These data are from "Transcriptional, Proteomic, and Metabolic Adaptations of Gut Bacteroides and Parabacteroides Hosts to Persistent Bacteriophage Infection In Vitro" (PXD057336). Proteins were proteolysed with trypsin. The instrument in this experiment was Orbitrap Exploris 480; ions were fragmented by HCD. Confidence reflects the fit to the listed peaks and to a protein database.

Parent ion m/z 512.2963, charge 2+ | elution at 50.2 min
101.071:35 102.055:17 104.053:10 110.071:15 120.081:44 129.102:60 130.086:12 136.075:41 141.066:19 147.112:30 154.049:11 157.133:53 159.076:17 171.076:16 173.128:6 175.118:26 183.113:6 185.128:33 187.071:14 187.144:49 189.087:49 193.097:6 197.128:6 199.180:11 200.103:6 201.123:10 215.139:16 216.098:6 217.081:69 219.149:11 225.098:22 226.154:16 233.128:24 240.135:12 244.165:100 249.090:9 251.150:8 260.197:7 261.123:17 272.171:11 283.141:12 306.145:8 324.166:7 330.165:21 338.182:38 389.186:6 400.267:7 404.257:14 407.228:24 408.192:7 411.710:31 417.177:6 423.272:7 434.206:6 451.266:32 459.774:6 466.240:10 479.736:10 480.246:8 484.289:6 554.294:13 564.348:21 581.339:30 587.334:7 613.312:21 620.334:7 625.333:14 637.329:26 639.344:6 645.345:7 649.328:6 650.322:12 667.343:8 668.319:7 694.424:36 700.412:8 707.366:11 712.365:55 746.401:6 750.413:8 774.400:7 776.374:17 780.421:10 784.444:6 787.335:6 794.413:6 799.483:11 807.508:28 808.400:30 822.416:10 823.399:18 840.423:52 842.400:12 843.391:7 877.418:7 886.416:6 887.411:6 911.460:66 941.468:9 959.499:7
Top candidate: SEILSHIPK
Confidence: almost certain
Mods: none | Calculated monoisotopic mass: 1022.5760 Da | Precursor error: +2.0 ppm | Share of listed intensity explained: 33% | Bonds covered: 6 of 8 | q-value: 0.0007 | Order taken from the database: S1-E2, S5-H6
Identified fragments: immonium E (102.055) | immonium H (110.071) | y1-H2O (129.102) | y1-NH3 (130.086) | y1 (147.112) | a2 (189.087) | b2 (217.081) | y2-H2O (226.154) | y2 (244.165) | b3 (330.165) | int LSH (338.182) | y7²⁺ (404.257) | int ILSH (451.266) | y8-H2O²⁺ (459.774) | y5 (581.339) | a6 (639.344) | b6-H2O (649.328) | b6 (667.343) | y6 (694.424) | b7 (780.421) | y7 (807.508)